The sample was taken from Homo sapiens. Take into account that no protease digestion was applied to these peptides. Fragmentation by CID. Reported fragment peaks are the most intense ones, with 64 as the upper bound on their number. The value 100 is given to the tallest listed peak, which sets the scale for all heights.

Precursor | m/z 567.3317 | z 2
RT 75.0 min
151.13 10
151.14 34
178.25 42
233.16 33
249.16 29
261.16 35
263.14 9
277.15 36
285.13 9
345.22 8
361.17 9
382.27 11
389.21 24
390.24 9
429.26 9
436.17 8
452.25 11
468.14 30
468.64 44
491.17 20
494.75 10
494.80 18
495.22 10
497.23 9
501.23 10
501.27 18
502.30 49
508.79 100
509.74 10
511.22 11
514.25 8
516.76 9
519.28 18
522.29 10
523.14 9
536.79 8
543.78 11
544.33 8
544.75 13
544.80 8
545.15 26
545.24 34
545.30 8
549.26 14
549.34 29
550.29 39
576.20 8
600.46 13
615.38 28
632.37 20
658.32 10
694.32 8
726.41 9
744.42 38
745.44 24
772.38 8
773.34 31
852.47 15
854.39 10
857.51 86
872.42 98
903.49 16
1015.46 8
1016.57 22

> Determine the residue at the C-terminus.
Valine [V].

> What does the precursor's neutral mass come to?
First m/z − 1.00728, then × 2: 1132.649 Da.

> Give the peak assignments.
y3 +DRV = 389.21, y4 +I = 502.30, y5 +L = 615.38, y6 +E = 744.42, y7 +I = 857.51, y7++ = 429.26, b2 +YL = 277.15, b3 +I = 390.24, b4 +E = 519.28, b5 +L = 632.37, b8 +IDR = 1016.57, b8++ = 508.79, y6-H2O = 726.41, b4-H2O = 501.27, a2 = 249.16

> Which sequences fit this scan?
1) YLIELIDRV [confident, 98%]

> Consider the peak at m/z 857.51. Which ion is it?
m/z 857.51 = y7; the last 7 residues (IELIDRV), charge 1+.

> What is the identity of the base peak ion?
m/z 508.79: b8++, the first 8 residues (YLIELIDR), charge 2+.

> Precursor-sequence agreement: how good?
Error -0.3 ppm vs. calculated m/z 567.3319.